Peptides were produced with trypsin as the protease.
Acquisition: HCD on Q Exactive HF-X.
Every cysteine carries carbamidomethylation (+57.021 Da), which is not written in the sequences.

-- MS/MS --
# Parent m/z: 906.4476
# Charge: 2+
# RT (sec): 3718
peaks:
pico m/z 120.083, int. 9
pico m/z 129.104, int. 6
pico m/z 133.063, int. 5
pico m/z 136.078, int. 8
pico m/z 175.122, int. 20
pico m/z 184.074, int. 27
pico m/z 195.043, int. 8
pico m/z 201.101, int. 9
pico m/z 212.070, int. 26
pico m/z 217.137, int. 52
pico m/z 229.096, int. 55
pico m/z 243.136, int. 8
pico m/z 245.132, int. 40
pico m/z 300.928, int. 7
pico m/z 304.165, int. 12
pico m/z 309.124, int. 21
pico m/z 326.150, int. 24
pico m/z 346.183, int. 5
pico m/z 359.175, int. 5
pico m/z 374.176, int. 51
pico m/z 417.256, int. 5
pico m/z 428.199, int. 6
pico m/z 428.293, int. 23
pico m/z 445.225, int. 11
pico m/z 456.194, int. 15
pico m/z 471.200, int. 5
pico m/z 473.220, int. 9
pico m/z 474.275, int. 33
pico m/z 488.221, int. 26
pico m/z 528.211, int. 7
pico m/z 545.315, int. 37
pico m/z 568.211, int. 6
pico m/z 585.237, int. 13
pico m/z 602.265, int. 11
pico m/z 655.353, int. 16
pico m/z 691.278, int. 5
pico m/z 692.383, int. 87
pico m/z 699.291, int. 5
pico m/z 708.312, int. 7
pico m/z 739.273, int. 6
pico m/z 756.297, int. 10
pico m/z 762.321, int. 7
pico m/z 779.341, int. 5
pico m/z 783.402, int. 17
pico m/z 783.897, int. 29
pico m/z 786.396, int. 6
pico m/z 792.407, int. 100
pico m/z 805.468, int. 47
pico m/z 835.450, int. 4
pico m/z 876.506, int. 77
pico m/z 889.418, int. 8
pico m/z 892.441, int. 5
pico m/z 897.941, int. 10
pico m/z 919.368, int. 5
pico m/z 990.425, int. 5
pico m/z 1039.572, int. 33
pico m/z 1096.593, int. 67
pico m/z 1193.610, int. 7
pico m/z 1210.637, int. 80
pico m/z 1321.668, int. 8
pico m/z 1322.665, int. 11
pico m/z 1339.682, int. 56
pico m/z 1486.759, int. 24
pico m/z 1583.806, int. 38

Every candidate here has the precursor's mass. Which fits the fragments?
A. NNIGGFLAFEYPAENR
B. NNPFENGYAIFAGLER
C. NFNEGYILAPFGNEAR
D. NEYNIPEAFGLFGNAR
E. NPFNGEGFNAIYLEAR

B
How many b and y ions match? 4 for A, 17 for B, 1 for C, 1 for D and 5 for E.

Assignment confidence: 0.90
Ions assigned: 792.407 -> y14++ | 692.383 -> y6 | 1210.637 -> y11 | 876.506 -> y8 | 1096.593 -> y10 | 1339.682 -> y12 | 229.096 -> b2 | 217.137 -> int PF-CO | 374.176 -> int PFE | 805.468 -> y7 | 245.132 -> int PF | 1583.806 -> y14 | 545.315 -> y5 | 474.275 -> y4 | 1039.572 -> y9 | 783.897 -> y14-NH3++ | 212.070 -> b2-NH3 | 488.221 -> int NPFE | 326.150 -> b3 | 1486.759 -> y13 | 309.124 -> b3-NH3 | 175.122 -> y1 | 783.402 -> y14-H2O++ | 456.194 -> b4-NH3 | 585.237 -> b5-NH3 | 304.165 -> y2 | 1322.665 -> y12-NH3 | 445.225 -> a4 | 602.265 -> b5 | 897.941 -> p-NH3++ | 120.083 -> Imm-F | 473.220 -> b4 | 201.101 -> a2 | 136.078 -> Imm-Y | 243.136 -> int LE | 1321.668 -> y12-H2O | 708.312 -> int PFENGY | 1193.610 -> y11-NH3 | 359.175 -> int NPF | 919.368 -> b8-NH3 | 417.256 -> y3